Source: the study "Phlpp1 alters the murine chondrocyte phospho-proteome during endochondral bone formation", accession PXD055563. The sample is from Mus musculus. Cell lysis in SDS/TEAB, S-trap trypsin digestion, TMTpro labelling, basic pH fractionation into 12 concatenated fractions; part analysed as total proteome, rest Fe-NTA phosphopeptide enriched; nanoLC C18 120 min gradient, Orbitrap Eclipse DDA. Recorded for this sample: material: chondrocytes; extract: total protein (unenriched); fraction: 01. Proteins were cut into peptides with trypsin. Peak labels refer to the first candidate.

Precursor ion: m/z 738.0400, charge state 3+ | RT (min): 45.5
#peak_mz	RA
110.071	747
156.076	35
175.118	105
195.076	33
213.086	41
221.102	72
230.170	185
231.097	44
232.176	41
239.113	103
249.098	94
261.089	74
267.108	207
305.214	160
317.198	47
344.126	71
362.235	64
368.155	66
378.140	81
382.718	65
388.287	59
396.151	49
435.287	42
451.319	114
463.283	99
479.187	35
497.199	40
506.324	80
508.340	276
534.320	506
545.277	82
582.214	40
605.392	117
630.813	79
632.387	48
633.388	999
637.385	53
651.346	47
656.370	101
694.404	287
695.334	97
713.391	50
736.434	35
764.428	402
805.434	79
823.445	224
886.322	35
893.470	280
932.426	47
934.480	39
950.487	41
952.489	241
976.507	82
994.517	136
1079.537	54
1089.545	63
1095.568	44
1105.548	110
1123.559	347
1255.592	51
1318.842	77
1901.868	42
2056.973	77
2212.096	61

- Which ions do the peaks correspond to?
  633.388 = b4, 110.071 = imm. H, 534.320 = b3, 764.428 = b5, 1123.559 = b8, 694.404 = y4, 893.470 = b6, 508.340 = y2, 952.489 = y6, 823.445 = y5, 267.108 = internal EH, 305.214 = intact tag, 994.517 = b7, 605.392 = a4, 451.319 = y1, 1105.548 = b8-H2O, 239.113 = internal EH-CO, 463.283 = b2, 695.334 = b10²⁺, 249.098 = internal EH-H2O, 976.507 = b7-H2O, 545.277 = y7²⁺, 378.140 = internal EHE-H2O, 506.324 = a3, 630.813 = b9²⁺, 805.434 = y5-H2O, 261.089 = internal ME, 368.155 = internal TEH, 362.235 = b1, 1089.545 = y7, 2212.096 = precursor, 637.385 = y3, 396.151 = internal EHE, 231.097 = internal ET, 1095.568 = a8, 435.287 = a2, 213.086 = internal ET-H2O, 497.199 = internal ETEH, 934.480 = y6-H2O, 736.434 = a5

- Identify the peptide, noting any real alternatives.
  (+304.21)-GTAVMETEHEEGEGK(+304.21)
Assignment confidence: secure, 99%
Lower-ranked matches: nothing close